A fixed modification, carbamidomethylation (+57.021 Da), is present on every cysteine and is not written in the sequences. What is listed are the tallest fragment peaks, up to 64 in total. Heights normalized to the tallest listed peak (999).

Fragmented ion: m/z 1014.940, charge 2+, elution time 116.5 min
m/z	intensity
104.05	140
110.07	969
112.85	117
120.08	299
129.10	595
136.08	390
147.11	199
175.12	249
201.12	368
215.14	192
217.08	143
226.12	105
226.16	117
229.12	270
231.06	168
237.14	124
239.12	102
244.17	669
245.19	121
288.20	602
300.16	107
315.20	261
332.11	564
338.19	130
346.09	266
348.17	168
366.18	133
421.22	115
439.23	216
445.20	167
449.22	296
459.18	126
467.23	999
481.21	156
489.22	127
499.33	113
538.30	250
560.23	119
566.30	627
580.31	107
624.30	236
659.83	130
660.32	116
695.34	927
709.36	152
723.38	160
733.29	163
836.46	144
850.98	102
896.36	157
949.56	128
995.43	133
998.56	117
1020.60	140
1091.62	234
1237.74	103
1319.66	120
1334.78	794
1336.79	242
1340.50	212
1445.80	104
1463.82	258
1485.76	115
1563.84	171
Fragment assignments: 104.05 [immonium M], 136.08 [immonium Y], 245.19 [y2], 489.22 [b4], 733.29 [b6], 896.36 [b7], 995.43 [b8], 1340.50 [b11]
Suggested sequence: MNKDDEYVDDDITDDLI
Assignment confidence: 0.90
Formula: C84H129N19O37S | Calculated mass: 2027.8517 Da | Share of listed intensity explained: 9% | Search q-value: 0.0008 | Protein's organism: Candida albicans | Measured neutral mass: 2027.865 Da
Looks chimeric with: DLTHVEPPSNIDVILAAPK (2+), giving 147.11 [y1], 229.12 [b2], 244.17 [y2], 315.20 [y3], 467.23 [b4], 499.33 [y5], 566.30 [b5], 695.34 [b6], 1237.74 [y12], 1334.78 [y13], 1463.82 [y14]

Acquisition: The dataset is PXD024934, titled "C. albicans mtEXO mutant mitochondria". The sample material stems from Candida albicans. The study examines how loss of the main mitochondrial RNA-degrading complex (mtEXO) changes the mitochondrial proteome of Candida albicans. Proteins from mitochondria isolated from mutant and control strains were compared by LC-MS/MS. Recorded for this sample: material: isolated mitochondria; extract: FASP trypsin digest. Proteins were digested with trypsin. Precursors were fragmented using HCD; instrument: LTQ Orbitrap Elite.